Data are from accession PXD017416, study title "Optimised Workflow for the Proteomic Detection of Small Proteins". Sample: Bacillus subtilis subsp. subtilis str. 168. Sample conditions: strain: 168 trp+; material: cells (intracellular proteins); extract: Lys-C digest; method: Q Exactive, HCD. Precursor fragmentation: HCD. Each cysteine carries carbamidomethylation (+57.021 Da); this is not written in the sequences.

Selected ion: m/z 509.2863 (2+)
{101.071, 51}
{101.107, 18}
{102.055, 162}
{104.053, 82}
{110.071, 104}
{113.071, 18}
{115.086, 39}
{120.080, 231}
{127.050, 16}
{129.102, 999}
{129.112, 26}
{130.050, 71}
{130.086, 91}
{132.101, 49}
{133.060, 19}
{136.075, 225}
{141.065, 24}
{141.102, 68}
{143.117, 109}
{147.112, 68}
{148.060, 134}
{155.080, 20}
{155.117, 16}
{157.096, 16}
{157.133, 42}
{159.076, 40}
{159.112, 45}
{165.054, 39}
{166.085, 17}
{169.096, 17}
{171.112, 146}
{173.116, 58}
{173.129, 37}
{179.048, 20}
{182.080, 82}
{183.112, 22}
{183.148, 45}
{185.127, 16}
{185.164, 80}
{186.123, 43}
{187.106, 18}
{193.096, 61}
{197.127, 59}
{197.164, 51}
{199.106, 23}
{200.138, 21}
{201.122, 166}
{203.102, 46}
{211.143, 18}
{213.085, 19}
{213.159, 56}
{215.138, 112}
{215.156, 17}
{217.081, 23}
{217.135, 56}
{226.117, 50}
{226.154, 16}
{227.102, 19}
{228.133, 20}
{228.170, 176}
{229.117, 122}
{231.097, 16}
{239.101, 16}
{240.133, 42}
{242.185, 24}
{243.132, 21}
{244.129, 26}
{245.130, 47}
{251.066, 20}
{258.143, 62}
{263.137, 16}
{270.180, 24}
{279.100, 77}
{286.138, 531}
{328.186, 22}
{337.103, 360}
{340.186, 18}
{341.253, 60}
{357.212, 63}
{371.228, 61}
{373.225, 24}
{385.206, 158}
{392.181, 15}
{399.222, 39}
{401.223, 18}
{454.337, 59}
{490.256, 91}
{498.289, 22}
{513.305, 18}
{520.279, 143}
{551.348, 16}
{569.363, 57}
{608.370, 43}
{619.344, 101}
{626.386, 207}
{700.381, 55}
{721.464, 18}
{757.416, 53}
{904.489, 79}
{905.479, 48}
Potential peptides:
- IGDIVKIME: very high, 99%
Modifications: none | Chemical formula: C45H80N10O14S | Monoisotopic mass: 1016.5576 Da | Precursor error: +0.4 ppm | Intensity explained: 32% | Bond coverage: 7 of 8 | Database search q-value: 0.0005 | Measured neutral mass: 1016.558 Da | Termini: one end was not made by the enzyme
Peak assignments: 101.107 imm(K) | 102.055 imm(E) | 104.053 imm(M) | 130.050 y1-18 | 143.117 a2 | 148.060 y1 | 171.112 b2 | 258.143 a3 | 279.100 y2 | 286.138 b3 | 328.186 internal DIV | 341.253 internal IVK | 371.228 a4 | 373.225 internal KIM | 385.206 internal GDIV | 392.181 y3 | 399.222 b4 | 454.337 internal IVKI | 498.289 b5 | 520.279 y4 | 608.370 b6-18 | 619.344 y5 | 626.386 b6 | 721.464 b7-18